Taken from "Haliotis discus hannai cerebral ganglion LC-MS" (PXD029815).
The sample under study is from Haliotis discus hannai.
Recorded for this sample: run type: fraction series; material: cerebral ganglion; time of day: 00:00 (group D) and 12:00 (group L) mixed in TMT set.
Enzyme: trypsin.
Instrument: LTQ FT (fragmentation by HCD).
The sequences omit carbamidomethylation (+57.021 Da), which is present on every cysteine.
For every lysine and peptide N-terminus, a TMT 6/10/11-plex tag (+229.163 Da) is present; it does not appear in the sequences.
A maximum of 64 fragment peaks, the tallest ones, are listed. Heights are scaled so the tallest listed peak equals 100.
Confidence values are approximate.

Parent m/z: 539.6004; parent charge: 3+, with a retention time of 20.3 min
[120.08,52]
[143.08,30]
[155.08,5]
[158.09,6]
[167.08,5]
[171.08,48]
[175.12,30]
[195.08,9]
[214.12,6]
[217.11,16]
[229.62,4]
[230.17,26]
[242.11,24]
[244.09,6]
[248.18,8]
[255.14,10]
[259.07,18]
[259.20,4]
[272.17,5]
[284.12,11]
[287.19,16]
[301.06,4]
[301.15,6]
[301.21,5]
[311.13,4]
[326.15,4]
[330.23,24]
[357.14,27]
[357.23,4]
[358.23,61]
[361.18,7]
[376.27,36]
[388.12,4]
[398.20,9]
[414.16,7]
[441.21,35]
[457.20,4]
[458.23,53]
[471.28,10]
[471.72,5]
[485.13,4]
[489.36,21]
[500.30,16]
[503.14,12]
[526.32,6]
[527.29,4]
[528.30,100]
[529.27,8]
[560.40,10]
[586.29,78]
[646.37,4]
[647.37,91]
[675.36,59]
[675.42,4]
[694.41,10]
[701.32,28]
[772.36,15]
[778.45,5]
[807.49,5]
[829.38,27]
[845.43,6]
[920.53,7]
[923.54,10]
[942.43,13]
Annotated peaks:
mz,ion
175.12,y1+ +R
361.18,y3+ +GE
458.23,y4+ +P
229.62,y4++
529.27,y5+ +A
586.29,y6+ +G
701.32,y7+ +D
772.36,y8+ +A
829.38,y9+ +G
942.43,y10+ +P(ox)
471.72,y10++
287.19,b1+ +G
358.23,b2+ +A
471.28,b3+ +P(ox)
528.30,b4+ +G
675.36,b5+ +F
845.43,b7+ +P(ox)G
158.09,y1-NH3+
441.21,y4-NH3+
259.20,a1+
330.23,a2+
500.30,a4+
647.37,a5+
143.08,internal P(ox)G-CO
155.08,internal PG
171.08,internal P(ox)G
242.11,internal AP(ox)G
244.09,internal GAD
284.12,internal PGE
357.14,internal P(ox)GAD
414.16,internal P(ox)GADG
120.08,imm. F
230.17,intact tag
Candidates:
* GAP(ox)GFP(ox)GADGAPGER (prob. 90%)
Formula: C66[13C]4H106N19[15N]O24
Calculated monoisotopic mass: 1615.7793 Da
Mass error: +0.0 ppm
Explained intensity: 78%
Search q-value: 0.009
Protein match: Type I collagen (A0A3G1ZIU1)
Protein positions: 475-489
Measured neutral mass: 1615.779 Da